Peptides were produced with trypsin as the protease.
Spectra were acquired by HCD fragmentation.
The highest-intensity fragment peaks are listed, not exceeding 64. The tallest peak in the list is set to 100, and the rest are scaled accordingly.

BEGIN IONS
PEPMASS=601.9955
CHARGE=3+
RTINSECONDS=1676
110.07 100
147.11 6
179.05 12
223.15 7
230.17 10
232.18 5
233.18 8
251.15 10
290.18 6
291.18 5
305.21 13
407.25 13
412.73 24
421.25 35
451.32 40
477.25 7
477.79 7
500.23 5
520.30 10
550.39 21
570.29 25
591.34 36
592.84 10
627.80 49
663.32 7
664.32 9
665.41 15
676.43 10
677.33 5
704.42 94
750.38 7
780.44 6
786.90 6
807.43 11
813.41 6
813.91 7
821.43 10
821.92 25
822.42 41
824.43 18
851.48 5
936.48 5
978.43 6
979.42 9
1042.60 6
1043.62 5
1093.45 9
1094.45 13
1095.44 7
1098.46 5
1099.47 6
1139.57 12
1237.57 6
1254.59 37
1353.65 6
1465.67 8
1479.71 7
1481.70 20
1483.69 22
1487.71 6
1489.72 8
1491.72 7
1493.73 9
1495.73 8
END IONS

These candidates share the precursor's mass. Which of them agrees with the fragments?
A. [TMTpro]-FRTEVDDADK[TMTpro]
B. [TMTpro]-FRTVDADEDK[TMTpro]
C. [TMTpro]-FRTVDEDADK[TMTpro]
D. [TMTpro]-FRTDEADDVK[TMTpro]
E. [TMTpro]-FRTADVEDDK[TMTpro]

Choice D ([TMTpro]-FRTDEADDVK[TMTpro]).

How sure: secure, 99%
Marked peaks: tag ion at 305.21, b4^2 at 412.73, y1 at 451.32, b5^2 at 477.25, y2 at 550.39, b7^2 at 570.29, b8^2 at 627.80, y3 at 665.41, b9^2 at 677.33, y4 at 780.44, b4-17 at 807.43, y5 at 851.48, b5-17 at 936.48, b7 at 1139.57, b8-17 at 1237.57, b8 at 1254.59, b9 at 1353.65